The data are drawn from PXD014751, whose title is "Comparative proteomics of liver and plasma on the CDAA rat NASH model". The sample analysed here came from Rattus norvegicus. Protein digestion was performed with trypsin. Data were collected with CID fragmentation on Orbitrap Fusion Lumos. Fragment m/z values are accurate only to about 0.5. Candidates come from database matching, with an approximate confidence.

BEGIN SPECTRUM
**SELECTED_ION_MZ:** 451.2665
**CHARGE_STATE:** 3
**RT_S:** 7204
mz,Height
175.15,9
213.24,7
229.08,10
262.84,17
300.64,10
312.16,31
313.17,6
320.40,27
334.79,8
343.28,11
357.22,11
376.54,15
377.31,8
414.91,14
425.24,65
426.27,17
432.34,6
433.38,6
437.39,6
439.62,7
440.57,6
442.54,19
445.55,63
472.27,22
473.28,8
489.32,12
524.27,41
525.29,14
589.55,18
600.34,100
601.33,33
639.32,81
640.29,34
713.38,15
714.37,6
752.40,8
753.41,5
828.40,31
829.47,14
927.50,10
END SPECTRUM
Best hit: (tmt)-LEQIDVIHR
Match confidence: 0.99
Other contenders: none in contention
Chemical formula: C57[13C]4H103N16[15N]O17
Theoretical neutral mass: 1350.7822 Da
Precursor mass error: -3.4 ppm
Matched intensity: 89%
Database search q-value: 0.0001
Protein match: Dipeptidase 1 (Dpep1, P31430)
Location: 99-107
Organism: Rattus norvegicus
Order not fixed by the main ion series: none
Annotated peaks:
175.15 → y1
312.16 → y2
425.24 → y3
213.24 → y3(2+)
524.27 → y4
262.84 → y4(2+)
639.32 → y5
320.40 → y5(2+)
752.40 → y6
376.54 → y6(2+)
343.28 → b1
472.27 → b2
600.34 → b3
300.64 → b3(2+)
713.38 → b4
357.22 → b4(2+)
828.40 → b5
414.91 → b5(2+)
927.50 → b6
589.55 → b8(2+)
445.55 → prec-H2O(3+)
426.27 → y3 isotope
473.28 → b2 isotope
525.29 → y4 isotope
601.33 → b3 isotope
640.29 → y5 isotope
714.37 → b4 isotope
753.41 → y6 isotope
829.47 → b5 isotope